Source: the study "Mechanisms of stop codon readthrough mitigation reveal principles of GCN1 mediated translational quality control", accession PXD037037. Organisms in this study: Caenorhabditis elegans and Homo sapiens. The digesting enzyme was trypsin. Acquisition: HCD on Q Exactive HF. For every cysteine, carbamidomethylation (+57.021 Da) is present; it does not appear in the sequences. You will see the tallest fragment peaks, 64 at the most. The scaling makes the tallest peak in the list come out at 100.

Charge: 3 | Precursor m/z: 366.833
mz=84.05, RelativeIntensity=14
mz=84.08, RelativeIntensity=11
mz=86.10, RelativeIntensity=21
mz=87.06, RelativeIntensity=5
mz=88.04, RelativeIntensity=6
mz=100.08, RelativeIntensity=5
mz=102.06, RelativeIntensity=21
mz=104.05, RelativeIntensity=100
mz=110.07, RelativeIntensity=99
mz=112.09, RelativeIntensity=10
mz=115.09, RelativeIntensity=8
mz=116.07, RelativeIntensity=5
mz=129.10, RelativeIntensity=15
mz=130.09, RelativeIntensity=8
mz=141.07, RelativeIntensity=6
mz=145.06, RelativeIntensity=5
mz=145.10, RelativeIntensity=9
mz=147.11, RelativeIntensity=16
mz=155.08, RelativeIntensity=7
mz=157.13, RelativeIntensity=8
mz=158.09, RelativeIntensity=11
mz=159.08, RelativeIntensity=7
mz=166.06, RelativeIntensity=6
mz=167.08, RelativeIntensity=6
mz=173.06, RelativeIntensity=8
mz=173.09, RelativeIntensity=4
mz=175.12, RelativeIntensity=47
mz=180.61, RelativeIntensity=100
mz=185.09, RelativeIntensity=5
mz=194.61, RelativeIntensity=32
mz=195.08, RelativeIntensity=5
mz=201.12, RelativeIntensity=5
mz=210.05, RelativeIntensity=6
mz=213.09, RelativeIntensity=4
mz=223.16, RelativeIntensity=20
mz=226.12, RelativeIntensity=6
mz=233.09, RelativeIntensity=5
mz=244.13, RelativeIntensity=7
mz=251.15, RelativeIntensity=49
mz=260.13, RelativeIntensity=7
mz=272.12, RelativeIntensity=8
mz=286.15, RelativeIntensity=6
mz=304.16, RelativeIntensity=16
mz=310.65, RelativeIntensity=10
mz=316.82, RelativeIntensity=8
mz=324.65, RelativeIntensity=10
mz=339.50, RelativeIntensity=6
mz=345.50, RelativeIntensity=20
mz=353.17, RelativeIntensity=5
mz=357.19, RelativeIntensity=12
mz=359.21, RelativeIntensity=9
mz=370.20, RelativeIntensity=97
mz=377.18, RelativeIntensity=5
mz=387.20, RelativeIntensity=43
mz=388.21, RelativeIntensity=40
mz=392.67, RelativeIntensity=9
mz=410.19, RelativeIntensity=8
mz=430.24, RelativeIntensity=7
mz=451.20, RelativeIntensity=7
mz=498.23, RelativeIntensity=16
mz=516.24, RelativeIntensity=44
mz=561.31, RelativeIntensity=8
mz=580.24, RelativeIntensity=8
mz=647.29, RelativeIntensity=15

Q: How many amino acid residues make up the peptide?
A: Residues: 8.

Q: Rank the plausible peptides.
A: HLHMEM[Oxidation]ER - 99%

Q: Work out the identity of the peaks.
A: 175.12 [y1] | 304.16 [y2] | 451.20 [y3] | 580.24 [y4] | 251.15 [b2] | 388.21 [b3] | 194.61 [b3++] | 260.13 [b4++] | 324.65 [b5++] | 158.09 [y1-NH3] | 286.15 [y2-H2O] | 387.20 [y3-CH4SO] | 516.24 [y4-CH4SO] | 370.20 [b3-H2O] | 223.16 [a2] | 345.50 [parent-CH4SO+++] | 84.05 [immonium E-H2O] | 86.10 [immonium L/I] | 102.06 [immonium E] | 104.05 [immonium M] | 110.07 [immonium H] | 112.09 [immonium R-NH3]

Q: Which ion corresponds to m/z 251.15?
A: The ion observed at m/z 251.15 is b2. It represents the first 2 residues (HL), charge 1+.

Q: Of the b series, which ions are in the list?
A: b2, b3, b4 and b5.

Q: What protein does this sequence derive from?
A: Large ribosomal subunit protein uL6 (rpl-9, Q95Y90, Caenorhabditis elegans), residues 40 to 47.